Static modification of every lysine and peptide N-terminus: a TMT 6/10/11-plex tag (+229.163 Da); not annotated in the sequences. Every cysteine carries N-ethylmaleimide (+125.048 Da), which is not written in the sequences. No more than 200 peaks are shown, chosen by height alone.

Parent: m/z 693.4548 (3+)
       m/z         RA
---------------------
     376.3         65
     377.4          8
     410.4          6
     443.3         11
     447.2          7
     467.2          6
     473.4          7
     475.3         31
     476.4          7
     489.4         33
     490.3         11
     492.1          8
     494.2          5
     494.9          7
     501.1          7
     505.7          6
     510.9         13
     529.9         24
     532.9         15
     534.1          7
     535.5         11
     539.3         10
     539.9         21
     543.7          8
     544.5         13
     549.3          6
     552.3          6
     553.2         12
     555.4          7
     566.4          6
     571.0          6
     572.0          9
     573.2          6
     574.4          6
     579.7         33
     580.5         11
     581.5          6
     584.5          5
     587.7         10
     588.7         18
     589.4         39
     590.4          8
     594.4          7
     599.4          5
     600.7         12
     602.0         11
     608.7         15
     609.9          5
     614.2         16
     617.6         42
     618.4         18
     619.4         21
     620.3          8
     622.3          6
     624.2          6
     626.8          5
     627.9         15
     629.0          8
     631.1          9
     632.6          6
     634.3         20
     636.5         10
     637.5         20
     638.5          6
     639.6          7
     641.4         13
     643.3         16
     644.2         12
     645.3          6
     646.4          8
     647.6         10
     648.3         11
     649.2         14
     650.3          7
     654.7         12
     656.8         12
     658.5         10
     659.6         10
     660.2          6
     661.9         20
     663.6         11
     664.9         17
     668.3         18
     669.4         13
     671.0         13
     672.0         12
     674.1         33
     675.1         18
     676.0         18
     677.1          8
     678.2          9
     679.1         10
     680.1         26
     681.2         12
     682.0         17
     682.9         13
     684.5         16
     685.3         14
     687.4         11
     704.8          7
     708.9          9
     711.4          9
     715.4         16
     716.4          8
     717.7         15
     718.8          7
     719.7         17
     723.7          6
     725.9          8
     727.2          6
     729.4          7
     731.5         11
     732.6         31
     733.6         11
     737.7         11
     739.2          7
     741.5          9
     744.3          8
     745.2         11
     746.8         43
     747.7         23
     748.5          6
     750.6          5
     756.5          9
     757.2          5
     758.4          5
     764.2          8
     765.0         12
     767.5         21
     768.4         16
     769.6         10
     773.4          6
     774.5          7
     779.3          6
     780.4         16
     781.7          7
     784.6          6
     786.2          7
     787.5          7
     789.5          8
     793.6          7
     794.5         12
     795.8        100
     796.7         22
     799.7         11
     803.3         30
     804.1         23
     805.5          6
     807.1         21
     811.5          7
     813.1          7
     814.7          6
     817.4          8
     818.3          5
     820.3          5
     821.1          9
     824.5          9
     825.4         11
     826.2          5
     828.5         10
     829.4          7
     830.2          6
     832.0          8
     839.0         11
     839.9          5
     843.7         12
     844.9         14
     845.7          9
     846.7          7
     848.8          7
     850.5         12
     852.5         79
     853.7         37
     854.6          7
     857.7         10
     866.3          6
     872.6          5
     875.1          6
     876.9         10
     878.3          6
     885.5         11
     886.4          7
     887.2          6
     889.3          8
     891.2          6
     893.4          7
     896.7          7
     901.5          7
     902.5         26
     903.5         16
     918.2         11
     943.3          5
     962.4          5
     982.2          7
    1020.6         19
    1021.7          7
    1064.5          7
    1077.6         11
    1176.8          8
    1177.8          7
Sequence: LIVLVGPVGVGLNELK, secure
Modified residues: only the fixed ones | Mass error: +7.0 ppm | Share of listed intensity explained: 23% | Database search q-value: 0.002 | Protein: MAGUK p55 subfamily member 7 (Mpp7, Q8BVD5) | Observed mass: 2077.343 Da | Order not shown by the fragments: L1-V3, L4-V5, G9-V10
Marked peaks: 376.3 [y1]; 377.4 [y1+i]; 489.4 [y2]; 490.3 [y2+i]; 510.9 [b8²⁺]; 529.9 [y8²⁺]; 555.4 [b3]; 579.7 [y9²⁺]; 617.6 [b11²⁺]; 618.4 [y3]; 627.9 [y10²⁺]; 674.1 [b12²⁺]; 732.6 [y4]; 733.6 [y4+i]; 767.5 [b5]; 795.8 [b14²⁺]; 824.5 [b6]; 828.5 [y5-NH3]; 902.5 [y6]; 903.5 [y6+i]; 1020.6 [b8]; 1021.7 [b8+i]; 1176.8 [b10]; 1177.8 [b10+i]

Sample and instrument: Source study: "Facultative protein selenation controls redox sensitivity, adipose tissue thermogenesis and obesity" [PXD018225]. Sampled organism(s): Mus musculus. The protease used was trypsin. Instrument and fragmentation method: LTQ Orbitrap Velos, CID. The fragment scans are low resolution (about ±0.5 m/z).